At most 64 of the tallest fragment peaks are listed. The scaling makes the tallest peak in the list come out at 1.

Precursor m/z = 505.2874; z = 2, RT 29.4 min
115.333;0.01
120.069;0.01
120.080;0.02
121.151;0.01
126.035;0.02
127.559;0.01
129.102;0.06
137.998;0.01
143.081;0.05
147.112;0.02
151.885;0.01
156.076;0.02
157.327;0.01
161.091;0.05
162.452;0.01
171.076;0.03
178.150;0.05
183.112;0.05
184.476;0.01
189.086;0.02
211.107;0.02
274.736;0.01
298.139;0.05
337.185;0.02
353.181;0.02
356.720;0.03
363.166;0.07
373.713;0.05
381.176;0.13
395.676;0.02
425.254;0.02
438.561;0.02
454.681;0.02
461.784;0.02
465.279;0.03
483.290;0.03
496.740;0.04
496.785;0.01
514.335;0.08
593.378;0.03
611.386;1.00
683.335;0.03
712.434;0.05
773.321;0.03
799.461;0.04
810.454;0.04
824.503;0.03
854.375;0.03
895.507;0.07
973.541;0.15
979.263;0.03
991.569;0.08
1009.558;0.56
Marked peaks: 147.112 is y1 +K | 514.335 is y5 | 611.386 is y6 +P | 712.434 is y7 +T | 356.720 is y7²⁺ | 799.461 is y8 +S | 211.107 is b2 +[Gln->pyro-Glu]-QV | 298.139 is b3 +S | 129.102 is y1-H2O | 381.176 is b4-H2O | 183.112 is a2 | 1009.558 is parent | 143.081 is int. AA | 161.091 is int. ST-CO | 171.076 is int. ST-H2O | 189.086 is int. ST | 337.185 is int. PPAA | 465.279 is int. PPAAK
Putative IDs:
1. [Gln->pyro-Glu]-QVSTPPAAKK	0.99
Mods: cyclisation to pyroglutamate on the N-terminus | Calculated monoisotopic mass: 1008.5604 Da | Precursor error: -0.1 ppm | Bonds covered: 5 of 9 | Measured neutral mass: 1008.560 Da

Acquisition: organism=Homo sapiens. Detergent lysis, W6/32 anti-HLA class I immunoprecipitation, acid elution, reversed-phase prefractionation pooled into two fractions (odd/even), nano-UPLC-MS/MS on Orbitrap Fusion Lumos, unspecific cleavage, label-free. Sample conditions: strain: Jurkat; material: cells; health: T-cell acute lymphoblastic leukemia; treatment: lysis with sodium deoxycholate; dose: 0.25% (w/v); extract: HLA class I immunoprecipitation (W6/32); fraction: pooled even fractions. Digestion protocol: none (no protease). The data come from Orbitrap Fusion Lumos.